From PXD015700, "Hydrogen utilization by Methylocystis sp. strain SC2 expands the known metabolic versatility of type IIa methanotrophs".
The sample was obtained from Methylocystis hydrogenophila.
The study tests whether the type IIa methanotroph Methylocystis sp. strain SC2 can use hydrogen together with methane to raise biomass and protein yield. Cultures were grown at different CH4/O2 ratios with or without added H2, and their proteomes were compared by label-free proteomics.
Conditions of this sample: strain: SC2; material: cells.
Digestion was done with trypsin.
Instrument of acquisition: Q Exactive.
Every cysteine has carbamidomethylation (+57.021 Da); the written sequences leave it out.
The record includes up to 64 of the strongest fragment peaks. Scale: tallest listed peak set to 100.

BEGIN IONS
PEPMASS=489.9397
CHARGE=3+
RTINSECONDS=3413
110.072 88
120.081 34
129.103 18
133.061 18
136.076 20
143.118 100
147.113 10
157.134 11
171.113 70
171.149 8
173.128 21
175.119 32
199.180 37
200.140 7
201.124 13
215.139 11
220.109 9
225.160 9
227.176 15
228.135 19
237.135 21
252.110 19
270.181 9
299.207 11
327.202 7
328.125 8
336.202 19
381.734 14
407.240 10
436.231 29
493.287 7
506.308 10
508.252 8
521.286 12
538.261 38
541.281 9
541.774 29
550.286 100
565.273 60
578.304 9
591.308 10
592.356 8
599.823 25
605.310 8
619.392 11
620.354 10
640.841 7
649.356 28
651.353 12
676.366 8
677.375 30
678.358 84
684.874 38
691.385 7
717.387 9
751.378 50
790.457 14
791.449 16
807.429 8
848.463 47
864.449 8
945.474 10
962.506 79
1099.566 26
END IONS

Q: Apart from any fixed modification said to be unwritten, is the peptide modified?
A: No, nothing to report.

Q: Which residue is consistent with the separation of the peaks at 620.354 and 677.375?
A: The gap comes to 57.021. The residue that fits is glycine (G), residue mass 57.021.

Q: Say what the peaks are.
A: 110.072 (imm H), 120.081 (imm F), 143.118 (a2), 171.113 (b2), 175.119 (y1), 199.180 (int(II-CO)), 227.176 (int(II)), 237.135 (int(VH)), 252.110 (int(HN)), 270.181 (b3), 336.202 (int(VVH)), 407.240 (int(AVVH)), 436.231 (y3), 506.308 (b5), 541.281 (y9-H2O²⁺), 541.774 (y9-NH3²⁺), 550.286 (y9²⁺), 565.273 (y4), 591.308 (y10-NH3²⁺), 592.356 (a6), 599.823 (y10²⁺), 620.354 (b6), 640.841 (y11-NH3²⁺), 649.356 (y11²⁺), 676.366 (y12-NH3²⁺), 677.375 (b7), 678.358 (y5), 684.874 (y12²⁺), 790.457 (b8), 791.449 (y6), 848.463 (y7), 945.474 (y8-NH3), 962.506 (y8), 1099.566 (y9)

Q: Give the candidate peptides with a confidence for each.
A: VAVVHNGIIENFR
Match confidence: confident
Also possible: none close

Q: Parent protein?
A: Glutamine--fructose-6-phosphate aminotransferase [isomerizing] (glmS_1, A0A9W6LRD2, Methylocystis echinoides), residues 93 to 105; the same sequence is also encoded elsewhere (other genes: 1).